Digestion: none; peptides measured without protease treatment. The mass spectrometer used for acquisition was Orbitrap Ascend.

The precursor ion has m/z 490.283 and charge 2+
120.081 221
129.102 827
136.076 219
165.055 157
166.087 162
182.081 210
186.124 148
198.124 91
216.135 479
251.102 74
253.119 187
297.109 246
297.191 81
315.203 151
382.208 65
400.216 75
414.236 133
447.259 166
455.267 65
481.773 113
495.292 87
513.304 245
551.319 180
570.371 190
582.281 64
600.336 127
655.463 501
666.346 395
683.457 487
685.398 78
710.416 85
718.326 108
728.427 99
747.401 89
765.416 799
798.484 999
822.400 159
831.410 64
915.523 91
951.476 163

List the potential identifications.
RKLTALDY
Chance of being right: 98%

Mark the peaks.
798.484,b7
655.463,a6
683.457,b6
297.109,y2
136.076,Y immonium
182.081,y1
570.371,b5
481.773,p-NH3 2+
582.281,y5
Likely co-fragmented peptide: SKVDGKLSF (2+, m/z 490.77): y1 166.087, b2 216.135, y2 253.119, b3 315.203, y5 551.319, y6 666.346, b7 728.427, y7 765.416